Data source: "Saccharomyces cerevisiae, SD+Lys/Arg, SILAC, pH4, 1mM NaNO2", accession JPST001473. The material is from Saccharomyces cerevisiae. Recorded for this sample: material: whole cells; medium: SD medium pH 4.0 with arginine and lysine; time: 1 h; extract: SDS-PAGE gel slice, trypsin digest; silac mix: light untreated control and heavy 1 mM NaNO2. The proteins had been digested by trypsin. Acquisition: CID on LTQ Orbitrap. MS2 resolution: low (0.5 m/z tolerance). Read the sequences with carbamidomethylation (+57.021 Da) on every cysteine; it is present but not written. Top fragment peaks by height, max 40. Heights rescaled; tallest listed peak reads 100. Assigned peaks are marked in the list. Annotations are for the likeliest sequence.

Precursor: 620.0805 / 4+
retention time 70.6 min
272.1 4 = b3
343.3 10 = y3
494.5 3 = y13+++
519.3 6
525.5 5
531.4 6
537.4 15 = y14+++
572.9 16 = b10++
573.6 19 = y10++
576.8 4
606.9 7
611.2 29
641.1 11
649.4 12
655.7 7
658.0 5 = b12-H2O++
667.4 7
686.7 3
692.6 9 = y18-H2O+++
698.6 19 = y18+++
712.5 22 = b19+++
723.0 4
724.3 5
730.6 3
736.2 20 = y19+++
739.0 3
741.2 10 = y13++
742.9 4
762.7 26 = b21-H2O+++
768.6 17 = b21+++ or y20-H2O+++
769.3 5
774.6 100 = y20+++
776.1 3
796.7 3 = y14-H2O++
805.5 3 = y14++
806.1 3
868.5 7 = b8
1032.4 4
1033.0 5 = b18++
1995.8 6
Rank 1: GVDLEKLLEM[+15.9949]STEDFVKLAPAR [0.99]
Formula: C109H181N27O36S | Calculated monoisotopic mass: 2476.2883 Da | Precursor error: +1.8 ppm | Intensity explained: 70% | Bonds covered: 9 of 21 | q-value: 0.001 | Source protein: Small ribosomal subunit protein uS19 (RPS15, Q01855) | Protein's organism: Saccharomyces cerevisiae | Neutral mass: 2476.293 Da